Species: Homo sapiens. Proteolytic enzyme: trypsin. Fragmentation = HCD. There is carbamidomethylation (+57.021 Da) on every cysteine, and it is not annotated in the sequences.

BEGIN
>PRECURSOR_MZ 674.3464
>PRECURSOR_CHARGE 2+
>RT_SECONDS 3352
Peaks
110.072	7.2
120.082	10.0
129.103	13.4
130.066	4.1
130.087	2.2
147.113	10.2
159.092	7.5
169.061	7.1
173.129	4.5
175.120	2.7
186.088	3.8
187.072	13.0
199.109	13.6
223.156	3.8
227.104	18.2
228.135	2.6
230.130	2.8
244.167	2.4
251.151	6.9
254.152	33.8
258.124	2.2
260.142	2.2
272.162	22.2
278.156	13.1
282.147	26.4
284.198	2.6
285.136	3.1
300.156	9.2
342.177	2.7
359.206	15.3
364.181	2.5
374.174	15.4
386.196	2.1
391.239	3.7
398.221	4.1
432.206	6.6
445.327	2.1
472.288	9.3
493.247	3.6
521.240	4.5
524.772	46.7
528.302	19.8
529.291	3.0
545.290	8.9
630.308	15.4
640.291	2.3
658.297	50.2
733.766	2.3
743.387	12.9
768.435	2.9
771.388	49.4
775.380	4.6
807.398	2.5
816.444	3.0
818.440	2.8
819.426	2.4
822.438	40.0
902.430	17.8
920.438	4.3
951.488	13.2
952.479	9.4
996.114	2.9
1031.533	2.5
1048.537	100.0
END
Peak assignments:
147.113 y1 +K
278.156 y2 +M
391.239 y3 +I
528.302 y4 +H
822.438 y6 +FF
951.488 y7 +E
1048.537 y8 +P
524.772 y8++
187.072 b2 +(ac)-GS
300.156 b3 +I
129.103 y1-H2O
130.087 y1-NH3
169.061 b2-H2O
282.147 b3-H2O
272.162 a3
199.109 PE-CO internal
223.156 HI-CO internal
227.104 PE internal
251.151 HI internal
285.136 FH internal
374.174 PEF internal
398.221 FHI internal
432.206 FFH internal
521.240 PEFF internal
545.290 FFHI internal
771.388 PEFFHI internal
110.072 imm(H)
120.082 imm(F)
Match: (ac)-GSIPEFFHIMK
How sure: 0.99
Mods: acetylation on the N-terminus | Calculated monoisotopic mass: 1346.6693 Da | Error: +6.6 ppm | Matched intensity: 66% | Cleavages seen: 8 of 10 | Taxon: Homo sapiens | Measured neutral mass: 1346.678 Da